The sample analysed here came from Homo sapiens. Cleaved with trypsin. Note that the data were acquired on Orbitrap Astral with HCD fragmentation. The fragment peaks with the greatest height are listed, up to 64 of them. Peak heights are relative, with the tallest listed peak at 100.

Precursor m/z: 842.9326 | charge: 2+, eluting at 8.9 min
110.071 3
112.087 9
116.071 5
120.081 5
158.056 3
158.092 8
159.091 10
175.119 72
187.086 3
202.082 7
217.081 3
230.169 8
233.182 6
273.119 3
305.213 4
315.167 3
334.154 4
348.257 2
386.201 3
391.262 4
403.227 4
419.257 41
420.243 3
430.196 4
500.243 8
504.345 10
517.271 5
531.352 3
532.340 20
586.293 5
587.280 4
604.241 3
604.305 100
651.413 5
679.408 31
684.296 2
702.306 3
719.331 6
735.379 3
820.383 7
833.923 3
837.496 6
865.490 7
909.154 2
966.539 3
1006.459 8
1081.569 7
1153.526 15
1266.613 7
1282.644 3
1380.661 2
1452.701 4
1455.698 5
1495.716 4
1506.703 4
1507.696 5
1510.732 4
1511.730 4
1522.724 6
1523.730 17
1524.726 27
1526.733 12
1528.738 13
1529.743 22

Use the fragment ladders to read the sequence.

The 2+ precursor at m/z 842.9326 corresponds to a neutral mass of 1683.851 Da.

y series (read from the C-terminus; start 19.018, water plus a proton):
y1 175.119: +156.101 = R
y3 403.227: +228.108 = perhaps D + L/I, or E + V, or M + P (order unknown)
y4 517.271: +114.044 = N
y5 604.305: +87.034 = S
y6 719.331: +115.026 = D
y7 820.383: +101.052 = T
y8 1006.459: +186.076 = W
y9 1153.526: +147.067 = F
y10 1266.613: +113.087 = L/I
What remains between the final y ion and the whole peptide (MH+)? 418.24 = N with the terminal +304.21

b ladder (N-terminus first), start = proton (1.007):
b1 419.257: +418.250 = N with the terminal +304.21
b2 532.340: +113.083 = L/I
b3 679.408: +147.068 = F
b4 865.490: +186.082 = W
b5 966.539: +101.049 = T
b6 1081.569: +115.030 = D
b8 1282.644: +201.075 = perhaps N + S (order unknown)
From the last b ion to the whole peptide (MH+, less water): 384.20 = unidentified residues

These singly charged ions give only part of the sequence: [TMTpro]-NLFWTDSN[228.108 Da]R. Any L could be I.

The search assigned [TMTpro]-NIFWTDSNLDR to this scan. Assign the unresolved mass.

- LD: calculated 228.111, observed 228.108
The peptide's calculated mass is 1683.854 Da.

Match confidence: confident
Marked peaks: y1 = 175.119; y3 = 403.227; y4 = 517.271; y5 = 604.305; y6 = 719.331; y7 = 820.383; y8 = 1006.459; y9 = 1153.526; y10 = 1266.613; b1 = 419.257; b2 = 532.340; b3 = 679.408; b4 = 865.490; b5 = 966.539; b6 = 1081.569; b8 = 1282.644; b10 = 1510.732; y1-NH3 = 158.092; y2-NH3 = 273.119; y3-NH3 = 386.201; y4-NH3 = 500.243; y5-H2O = 586.293; y5-NH3 = 587.280; y6-NH3 = 702.306; a1 = 391.262; a2 = 504.345; a3 = 651.413; a4 = 837.496; precursor-H2O++ = 833.923; internal SN = 202.082; internal TD = 217.081; internal SNL = 315.167; internal FW = 334.154; internal DSNL = 430.196; immonium R-NH3 = 112.087; immonium F = 120.081; immonium W = 159.091; intact tag = 305.213; b10 iso1 = 1511.730